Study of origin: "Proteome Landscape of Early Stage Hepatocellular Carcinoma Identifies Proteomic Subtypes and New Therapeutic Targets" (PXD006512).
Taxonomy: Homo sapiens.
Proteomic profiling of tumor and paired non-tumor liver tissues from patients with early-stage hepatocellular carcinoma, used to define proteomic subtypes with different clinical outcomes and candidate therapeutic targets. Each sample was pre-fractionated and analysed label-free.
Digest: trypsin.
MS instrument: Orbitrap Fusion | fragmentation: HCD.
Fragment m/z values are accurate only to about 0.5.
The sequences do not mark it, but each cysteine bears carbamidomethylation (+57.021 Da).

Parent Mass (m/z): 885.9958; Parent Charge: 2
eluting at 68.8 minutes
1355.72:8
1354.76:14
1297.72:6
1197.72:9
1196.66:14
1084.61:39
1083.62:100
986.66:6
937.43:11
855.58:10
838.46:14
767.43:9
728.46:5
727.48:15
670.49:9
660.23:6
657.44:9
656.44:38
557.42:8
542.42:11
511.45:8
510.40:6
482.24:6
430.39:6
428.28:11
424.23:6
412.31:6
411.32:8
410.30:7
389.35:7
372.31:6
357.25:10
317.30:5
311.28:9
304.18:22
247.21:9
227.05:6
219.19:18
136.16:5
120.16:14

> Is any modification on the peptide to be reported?
No, there is none to report.

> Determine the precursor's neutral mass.
Applying (m/z − 1.00728) × 2 yields 1769.977 Da.

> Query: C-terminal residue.
Residue: lysine (K).

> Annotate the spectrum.
317.30 y3 +AVK, 430.39 y4 +L, 656.44 y6 +PE, 727.48 y7 +A, 855.58 y8 +Q, 428.28 y8++, 986.66 y9 +M, 1083.62 y10 +P, 1196.66 y11 +L, 1297.72 y12 +T, 1354.76 y13 +G, 247.21 b2 +FV, 304.18 b3 +G, 838.46 y8-NH3, 557.42 b6-H2O, 670.49 b7-H2O, 767.43 b8-H2O, 219.19 a2, 389.35 a4, 542.42 y10++ or y5-NH3, 657.44 y6 M+1, 728.46 y7 M+1, 1084.61 y10 M+1, 1197.72 y11 M+1, 1355.72 y13 M+1

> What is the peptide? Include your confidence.
FVGLGTLPMQAPELAVK, high, 99%